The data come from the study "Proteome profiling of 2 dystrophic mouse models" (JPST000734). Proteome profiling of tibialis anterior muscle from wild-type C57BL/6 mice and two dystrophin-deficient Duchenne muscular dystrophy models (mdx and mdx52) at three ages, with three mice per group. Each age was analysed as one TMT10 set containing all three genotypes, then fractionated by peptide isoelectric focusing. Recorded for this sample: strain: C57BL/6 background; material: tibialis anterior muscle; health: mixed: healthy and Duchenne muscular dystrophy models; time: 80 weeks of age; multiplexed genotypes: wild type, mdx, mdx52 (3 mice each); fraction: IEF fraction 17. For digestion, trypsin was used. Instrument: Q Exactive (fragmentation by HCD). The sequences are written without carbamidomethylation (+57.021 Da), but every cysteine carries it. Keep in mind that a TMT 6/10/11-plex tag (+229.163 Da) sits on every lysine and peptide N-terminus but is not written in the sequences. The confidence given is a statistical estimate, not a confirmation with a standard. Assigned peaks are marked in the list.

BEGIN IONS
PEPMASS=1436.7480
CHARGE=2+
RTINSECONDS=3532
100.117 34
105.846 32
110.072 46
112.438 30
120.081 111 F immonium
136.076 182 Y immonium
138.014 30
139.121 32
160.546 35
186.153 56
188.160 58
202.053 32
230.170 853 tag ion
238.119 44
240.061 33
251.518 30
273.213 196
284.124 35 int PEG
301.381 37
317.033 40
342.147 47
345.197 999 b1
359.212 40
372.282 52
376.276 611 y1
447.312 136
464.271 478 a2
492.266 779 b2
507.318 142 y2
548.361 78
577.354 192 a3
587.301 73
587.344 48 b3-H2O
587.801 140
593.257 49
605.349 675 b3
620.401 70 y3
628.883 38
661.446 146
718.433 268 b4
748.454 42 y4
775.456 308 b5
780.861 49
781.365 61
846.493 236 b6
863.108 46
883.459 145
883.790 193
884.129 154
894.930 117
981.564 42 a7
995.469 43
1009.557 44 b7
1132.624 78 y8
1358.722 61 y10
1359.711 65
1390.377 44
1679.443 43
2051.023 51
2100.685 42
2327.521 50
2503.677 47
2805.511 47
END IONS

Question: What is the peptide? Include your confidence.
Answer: DFLLGAYQTEFPEGPTEQLMK
Probability correct: 0.99
Runners-up: none close